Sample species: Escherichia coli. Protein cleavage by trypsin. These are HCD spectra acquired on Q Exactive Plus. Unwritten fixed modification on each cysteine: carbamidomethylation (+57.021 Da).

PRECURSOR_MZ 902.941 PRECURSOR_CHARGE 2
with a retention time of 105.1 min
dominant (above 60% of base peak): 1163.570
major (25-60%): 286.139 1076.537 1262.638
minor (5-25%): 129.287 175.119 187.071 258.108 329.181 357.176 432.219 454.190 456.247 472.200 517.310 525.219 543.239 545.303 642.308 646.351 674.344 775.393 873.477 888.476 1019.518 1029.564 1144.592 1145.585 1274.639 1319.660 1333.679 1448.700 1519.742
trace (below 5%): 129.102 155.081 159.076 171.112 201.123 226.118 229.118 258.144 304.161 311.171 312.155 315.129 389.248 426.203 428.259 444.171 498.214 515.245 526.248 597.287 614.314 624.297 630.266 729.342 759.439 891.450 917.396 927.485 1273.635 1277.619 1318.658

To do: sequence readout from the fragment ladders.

The precursor sits at m/z 902.941 with charge 2+, so the neutral mass is 1803.867 Da.

y-ion series, C-terminus onward, starting at 19.018 (water plus a proton):
y1 175.119: +156.101 = R
y2 304.161: +129.042 = E
y3 432.219: +128.058 = Q
y4 545.303: +113.084 = L/I
y5 674.344: +129.041 = E
y6 775.393: +101.049 = T
y7 888.476: +113.083 = L/I
y8 1019.518: +131.042 = M
y9 1076.537: +57.019 = G
y10 1163.570: +87.033 = S
y11 1262.638: +99.068 = V
y12 1333.679: +71.041 = A
y13 1448.700: +115.021 = D
y14 1519.742: +71.042 = A
Last y -> MH+ (whole peptide): 285.13 = possibly E + R, or V + W (order not shown)

b ions: N-terminus first, starting mass one proton (1.007):
b ion 187.071: +186.064 = possibly W, or A + D, or E + G (order not shown)
b ion 286.139: +99.068 = V
b ion 357.176: +71.037 = A
b ion 472.200: +115.024 = D
b ion 543.239: +71.039 = A
b ion 642.308: +99.069 = V
b ion 729.342: +87.034 = S
b ion 917.396: +188.054 = possibly G + M (order not shown)

That gives <186.064>VADAVSGMLTELQER; these steps do not settle the rest. Read L as L or I.

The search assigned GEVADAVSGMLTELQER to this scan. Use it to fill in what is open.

186.064: GE, 186.064 by calculation
Peptide mass: 1803.867 Da (calculated).

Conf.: near certain
Assigned peaks: a2 = 159.076, int(VA) = 171.112, y1 = 175.119, b2 = 187.071, int(EV-CO) = 201.123, int(EV) = 229.118, int(QE) = 258.108, a3 = 258.144, b3 = 286.139, y2 = 304.161, a4 = 329.181, b4 = 357.176, y3 = 432.219, b5-H2O = 454.190, b5 = 472.200, a6 = 515.245, b6 = 543.239, y4 = 545.303, a7 = 614.314, b7-H2O = 624.297, b7 = 642.308, y5 = 674.344, b8 = 729.342, y6 = 775.393, y7 = 888.476, b10 = 917.396, y8 = 1019.518, y9 = 1076.537, y10 = 1163.570, y11 = 1262.638, y12 = 1333.679, y13 = 1448.700, y14 = 1519.742